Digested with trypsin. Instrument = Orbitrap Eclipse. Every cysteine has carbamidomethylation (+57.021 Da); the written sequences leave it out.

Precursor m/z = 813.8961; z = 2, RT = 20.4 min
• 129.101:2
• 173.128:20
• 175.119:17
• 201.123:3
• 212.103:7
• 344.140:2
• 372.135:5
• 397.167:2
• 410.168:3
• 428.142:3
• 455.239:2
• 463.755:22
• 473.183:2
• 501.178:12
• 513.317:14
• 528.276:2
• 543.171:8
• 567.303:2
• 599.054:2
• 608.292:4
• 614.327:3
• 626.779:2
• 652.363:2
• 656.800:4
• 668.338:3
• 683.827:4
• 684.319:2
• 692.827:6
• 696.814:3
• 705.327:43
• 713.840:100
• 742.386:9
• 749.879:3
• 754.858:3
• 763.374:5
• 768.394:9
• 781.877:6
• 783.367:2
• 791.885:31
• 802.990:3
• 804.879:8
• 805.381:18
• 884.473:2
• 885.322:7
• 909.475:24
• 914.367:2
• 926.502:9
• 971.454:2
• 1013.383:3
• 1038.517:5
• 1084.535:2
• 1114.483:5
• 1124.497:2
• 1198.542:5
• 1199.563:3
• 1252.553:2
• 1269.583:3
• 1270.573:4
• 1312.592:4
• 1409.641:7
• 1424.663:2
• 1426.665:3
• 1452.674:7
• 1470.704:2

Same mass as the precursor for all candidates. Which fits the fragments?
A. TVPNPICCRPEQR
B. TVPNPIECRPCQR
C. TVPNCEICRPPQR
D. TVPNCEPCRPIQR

Choice D, TVPNCEPCRPIQR.

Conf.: confident
What each peak is: a2 at 173.128, y1 at 175.119, b2 at 201.123, int. PN at 212.103, int. PNC at 372.135, y7-NH3++ at 455.239, y7++ at 463.755, int. PNCE at 501.178, y4 at 513.317, y8++ at 528.276, y9++ at 608.292, y10-NH3++ at 656.800, y11-NH3++ at 705.327, y11++ at 713.840, y12-NH3++ at 754.858, y12++ at 763.374, precursor-NH3++ at 805.381, y7-NH3 at 909.475, y7 at 926.502, y8-NH3 at 1038.517, b9 at 1114.483, y9-NH3 at 1198.542, y10-NH3 at 1312.592, y11-NH3 at 1409.641, y11 at 1426.665, b12 at 1452.674